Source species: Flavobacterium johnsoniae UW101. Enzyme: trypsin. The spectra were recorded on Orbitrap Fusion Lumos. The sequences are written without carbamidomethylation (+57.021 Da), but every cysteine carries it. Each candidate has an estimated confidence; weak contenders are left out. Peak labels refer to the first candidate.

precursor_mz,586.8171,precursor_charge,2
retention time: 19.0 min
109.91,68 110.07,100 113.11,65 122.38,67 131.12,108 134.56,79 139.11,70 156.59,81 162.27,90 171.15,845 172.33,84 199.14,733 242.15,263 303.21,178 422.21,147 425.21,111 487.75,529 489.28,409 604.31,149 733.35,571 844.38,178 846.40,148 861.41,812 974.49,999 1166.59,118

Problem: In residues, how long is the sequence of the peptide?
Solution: Peptide length = 10 residues.

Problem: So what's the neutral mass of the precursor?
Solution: The value is 1171.620 Da, the product of (m/z − 1.00728) and 2.

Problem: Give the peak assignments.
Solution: 171.15 (a2), 199.14 (b2), 242.15 (IQ internal), 303.21 (y2), 422.21 (y7-H2O²⁺), 487.75 (y8²⁺), 489.28 (y4), 604.31 (y5), 733.35 (y6), 844.38 (y7-NH3), 861.41 (y7), 974.49 (y8)

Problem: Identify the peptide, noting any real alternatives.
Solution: VVIQEDGERK
Conf.: high, 99%

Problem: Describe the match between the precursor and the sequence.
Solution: The error is 0.0 ppm, given a calculated m/z of 586.8171.